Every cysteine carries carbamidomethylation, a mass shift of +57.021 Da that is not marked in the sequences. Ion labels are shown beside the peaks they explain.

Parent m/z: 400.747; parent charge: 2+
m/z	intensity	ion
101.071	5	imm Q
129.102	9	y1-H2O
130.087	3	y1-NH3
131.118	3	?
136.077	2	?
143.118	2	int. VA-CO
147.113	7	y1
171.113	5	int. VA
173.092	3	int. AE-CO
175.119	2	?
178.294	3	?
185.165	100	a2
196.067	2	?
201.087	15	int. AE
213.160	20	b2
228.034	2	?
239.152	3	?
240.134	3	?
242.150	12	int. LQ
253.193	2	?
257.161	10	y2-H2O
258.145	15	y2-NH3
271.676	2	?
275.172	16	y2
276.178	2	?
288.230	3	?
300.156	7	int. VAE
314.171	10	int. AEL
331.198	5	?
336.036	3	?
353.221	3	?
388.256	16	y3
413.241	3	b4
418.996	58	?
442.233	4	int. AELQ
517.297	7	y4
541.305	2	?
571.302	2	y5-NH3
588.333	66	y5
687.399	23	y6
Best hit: IVAELQK
Match confidence: very high
Modified residues: none
Molecular formula: C36H65N9O11
Calculated monoisotopic mass: 799.4804 Da
Share of listed intensity explained: 79%
Precursor neutral mass: 799.479 Da

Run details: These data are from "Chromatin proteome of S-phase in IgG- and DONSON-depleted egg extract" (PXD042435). Taxon: Xenopus laevis. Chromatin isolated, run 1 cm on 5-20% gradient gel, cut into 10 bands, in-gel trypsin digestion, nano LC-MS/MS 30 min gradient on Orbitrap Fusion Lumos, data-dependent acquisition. Sample conditions: material: egg extract replicating chromatin; fraction: band 03. The protease here was trypsin. Acquisition was done on Orbitrap Fusion Lumos.